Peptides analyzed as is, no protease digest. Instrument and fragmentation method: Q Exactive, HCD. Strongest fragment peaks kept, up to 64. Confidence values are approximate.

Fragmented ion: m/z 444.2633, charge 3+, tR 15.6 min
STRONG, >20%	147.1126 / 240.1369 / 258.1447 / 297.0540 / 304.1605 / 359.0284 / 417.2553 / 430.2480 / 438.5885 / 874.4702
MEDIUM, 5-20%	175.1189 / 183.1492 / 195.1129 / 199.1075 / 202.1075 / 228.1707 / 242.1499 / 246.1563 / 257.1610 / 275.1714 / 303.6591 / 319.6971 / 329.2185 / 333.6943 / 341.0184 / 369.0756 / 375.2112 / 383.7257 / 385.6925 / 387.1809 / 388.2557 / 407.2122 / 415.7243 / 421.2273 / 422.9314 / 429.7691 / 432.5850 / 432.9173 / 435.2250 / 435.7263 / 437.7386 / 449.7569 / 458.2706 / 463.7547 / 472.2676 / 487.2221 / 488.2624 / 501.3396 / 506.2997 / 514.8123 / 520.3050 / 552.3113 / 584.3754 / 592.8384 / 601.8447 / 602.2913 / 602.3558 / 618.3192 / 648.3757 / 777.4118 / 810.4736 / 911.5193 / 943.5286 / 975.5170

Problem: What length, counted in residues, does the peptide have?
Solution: Length: 11 residues.

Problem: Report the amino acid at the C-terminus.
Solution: K, that is, lysine.

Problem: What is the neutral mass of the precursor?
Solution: The expression (m/z − 1.00728) × 3 evaluates to 1329.768 Da.

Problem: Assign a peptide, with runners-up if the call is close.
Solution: KVKTPEM(+15.99)IIQK [confident, 99%]

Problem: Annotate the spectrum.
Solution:
y1+ 147.11
b2+ 228.17
y2-H2O+ 257.16
y2-NH3+ 258.14
y2+ 275.17
int(VKT) 329.22
b6-NH3++ 333.69
y3+ 388.26
b7-NH3++ 407.21
b7++ 415.72
precursor-CH4SO+++ 422.93
y7++ 437.74
precursor-NH3+++ 438.59
b8-NH3++ 463.75
b8++ 472.27
int(PEM(+15.99)I) 487.22
y8++ 488.26
y4+ 501.34
y9++ 552.31
y5-CH4SO+ 584.38
b10++ 592.84
y10++ 601.84
y5+ 648.38
y6+ 777.41
y7-CH4SO+ 810.47
y7+ 874.47
y8-CH4SO+ 911.52
b8+ 943.53
y8+ 975.52

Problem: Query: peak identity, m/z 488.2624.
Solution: That's y8++ at m/z 488.2624, in other words the last 8 residues (TPEMIIQK), charge 2+.

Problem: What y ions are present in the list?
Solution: y1, y2, y3, y4, y5, y6, y7, y8, y9 and y10.